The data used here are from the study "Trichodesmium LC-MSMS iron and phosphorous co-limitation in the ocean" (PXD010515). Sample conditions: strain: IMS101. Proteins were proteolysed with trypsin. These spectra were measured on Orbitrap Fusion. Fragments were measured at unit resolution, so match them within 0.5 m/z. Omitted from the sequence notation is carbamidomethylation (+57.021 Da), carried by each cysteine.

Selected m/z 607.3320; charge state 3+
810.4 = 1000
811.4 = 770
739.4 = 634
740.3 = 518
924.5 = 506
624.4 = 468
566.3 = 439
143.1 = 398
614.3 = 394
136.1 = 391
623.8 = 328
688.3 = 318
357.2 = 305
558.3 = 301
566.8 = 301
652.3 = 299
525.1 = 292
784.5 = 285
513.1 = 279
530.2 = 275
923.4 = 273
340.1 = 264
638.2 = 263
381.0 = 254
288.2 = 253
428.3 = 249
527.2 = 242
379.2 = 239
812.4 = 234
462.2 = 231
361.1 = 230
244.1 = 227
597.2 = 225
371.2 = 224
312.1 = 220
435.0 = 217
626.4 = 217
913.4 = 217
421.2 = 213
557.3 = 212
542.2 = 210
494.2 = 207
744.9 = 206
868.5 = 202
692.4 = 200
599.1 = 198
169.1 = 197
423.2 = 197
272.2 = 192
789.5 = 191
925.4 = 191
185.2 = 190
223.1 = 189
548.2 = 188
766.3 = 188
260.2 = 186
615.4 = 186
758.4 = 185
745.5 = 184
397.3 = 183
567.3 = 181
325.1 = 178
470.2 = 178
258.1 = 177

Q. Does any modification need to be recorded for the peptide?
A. No, none to report.

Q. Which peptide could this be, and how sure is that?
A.
1. GLQELNELIASYQTLK [near certain]

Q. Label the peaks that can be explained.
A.
260.2: y_2
361.1: y_3
652.3: y_5
739.4: y_6
810.4: y_7
923.4: y_8
462.2: y_8^2
428.3: b_4
784.5: b_7
766.3: b_7-H2O
143.1: a_2
136.1: imm. Y

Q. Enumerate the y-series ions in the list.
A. y2, y3, y5, y6, y7 and y8.

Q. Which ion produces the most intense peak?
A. You are looking at y_7 at m/z 810.4, which corresponds to the last 7 residues (ASYQTLK), charge 1+.

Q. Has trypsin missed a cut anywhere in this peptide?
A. Count: 0.